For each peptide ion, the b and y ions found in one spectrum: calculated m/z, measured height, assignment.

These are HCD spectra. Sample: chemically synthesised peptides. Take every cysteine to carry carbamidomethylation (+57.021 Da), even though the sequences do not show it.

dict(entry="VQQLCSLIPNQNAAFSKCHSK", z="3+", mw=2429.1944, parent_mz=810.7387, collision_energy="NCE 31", mz=np.array([147.113, 228.134, 234.145, 330.168, 356.193, 371.204, 469.277, 531.234, 639.306, 659.329, 696.328, 744.854, 746.361, 801.396, 893.430, 964.467, 981.470, 1030.506, 1035.504, 1149.547, 1277.606, 1488.701]), intensity=np.array([12, 53, 11, 12, 42, 10, 7, 15, 6, 12, 13, 100, 28, 24, 14, 23, 9, 4, 10, 15, 8, 65]), assignment=["y1", "b2", "y2", "y5(2+)", "b3", "y3", "b4", "y4", "y11(2+)", "y5", "y12(2+)", "y13(2+)", "y6", "y14(2+)", "y7", "y8", "y17(2+)", "b18(2+)", "y9", "y10", "y11", "y13"])

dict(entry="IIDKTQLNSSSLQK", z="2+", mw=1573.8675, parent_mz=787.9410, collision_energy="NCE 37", mz=np.array([147.113, 227.175, 275.171, 342.202, 388.255, 470.297, 475.287, 562.320, 571.345, 649.352, 674.857, 699.404, 731.399, 763.394, 812.488, 876.479, 1004.537, 1013.563, 1105.585, 1187.627, 1233.680, 1300.711, 1348.707, 1461.791]), intensity=np.array([65, 64, 61, 35, 41, 18, 61, 49, 47, 64, 16, 27, 8, 100, 18, 80, 47, 4, 94, 5, 17, 4, 50, 4]), assignment=["y1", "b2", "y2", "b3", "y3", "b4", "y4", "y5", "b5", "y6", "y12(2+)", "b6", "y13(2+)", "y7", "b7", "y8", "y9", "b9", "y10", "b11", "y11", "b12", "y12", "y13"])

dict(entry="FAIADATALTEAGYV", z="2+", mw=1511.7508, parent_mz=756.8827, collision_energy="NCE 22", mz=np.array([118.086, 219.113, 281.150, 332.197, 338.171, 403.234, 409.208, 518.261, 538.251, 589.298, 639.298, 690.346, 752.383, 761.383, 874.467, 924.467, 975.515, 1175.594, 1232.616]), intensity=np.array([8, 18, 54, 18, 12, 16, 21, 9, 13, 19, 31, 17, 19, 24, 30, 14, 17, 17, 100]), assignment=["y1", "b2", "y2", "b3", "y3", "b4", "y4", "b5", "y5", "b6", "y6", "b7", "y7", "b8", "b9", "y9", "b10", "b12", "b13"])

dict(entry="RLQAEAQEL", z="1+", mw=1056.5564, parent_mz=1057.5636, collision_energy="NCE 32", mz=np.array([270.192, 398.251, 469.288, 598.331, 669.368, 797.426, 926.469]), intensity=np.array([21, 16, 15, 97, 34, 20, 100]), assignment=["b2", "b3", "b4", "b5", "b6", "b7", "b8"])

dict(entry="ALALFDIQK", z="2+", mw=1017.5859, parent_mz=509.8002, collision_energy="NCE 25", mz=np.array([147.113, 185.128, 256.166, 275.171, 325.679, 369.250, 382.221, 388.255, 417.740, 474.282, 503.282, 516.318, 631.345, 650.351, 744.429, 763.435, 834.472, 872.488, 947.556]), intensity=np.array([3, 54, 31, 3, 1, 5, 2, 3, 5, 5, 7, 1, 1, 45, 1, 34, 100, 1, 1]), assignment=["y1", "b2", "b3", "y2", "y5(2+)", "b4", "y6(2+)", "y3", "y7(2+)", "y8(2+)", "y4", "b5", "b6", "y5", "b7", "y6", "y7", "b8", "y8"])

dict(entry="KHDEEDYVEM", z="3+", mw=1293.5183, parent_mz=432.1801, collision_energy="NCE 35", mz=np.array([150.058, 266.161, 279.101, 320.140, 377.654, 381.188, 459.185, 510.231, 639.273, 754.300, 917.364, 1016.432]), intensity=np.array([100, 8, 4, 2, 24, 4, 12, 3, 5, 21, 26, 4]), assignment=["y1", "b2", "y2", "b5(2+)", "b6(2+)", "b3", "b7(2+)", "b4", "b5", "b6", "b7", "b8"])

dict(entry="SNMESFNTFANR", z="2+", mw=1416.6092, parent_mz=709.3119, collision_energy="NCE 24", mz=np.array([175.119, 202.082, 289.162, 333.123, 360.199, 462.165, 507.267, 543.254, 549.197, 608.315, 608.774, 696.266, 722.358, 810.309, 869.426, 911.356, 956.458, 1058.425, 1085.501, 1216.542]), intensity=np.array([6, 58, 11, 24, 21, 19, 24, 1, 7, 21, 23, 4, 40, 3, 39, 4, 100, 2, 54, 20]), assignment=["y1", "b2", "y2", "b3", "y3", "b4", "y4", "y9(2+)", "b5", "y5", "y10(2+)", "b6", "y6", "b7", "y7", "b8", "y8", "b9", "y9", "y10"])

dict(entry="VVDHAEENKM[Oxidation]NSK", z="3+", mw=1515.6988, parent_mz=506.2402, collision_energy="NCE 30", mz=np.array([147.113, 199.144, 226.119, 234.145, 348.188, 369.184, 495.223, 498.227, 522.267, 533.745, 602.275, 623.318, 642.288, 659.788, 709.322, 737.361, 780.352, 995.446, 1066.483]), intensity=np.array([6, 23, 4, 5, 5, 15, 19, 3, 4, 12, 46, 4, 5, 100, 56, 5, 6, 12, 13]), assignment=["y1", "b2", "b4(2+)", "y2", "y3", "y6(2+)", "y4", "y8(2+)", "b5", "y9(2+)", "y10(2+)", "y5", "b11(2+)", "y11(2+)", "y12(2+)", "y6", "b7", "y8", "y9"])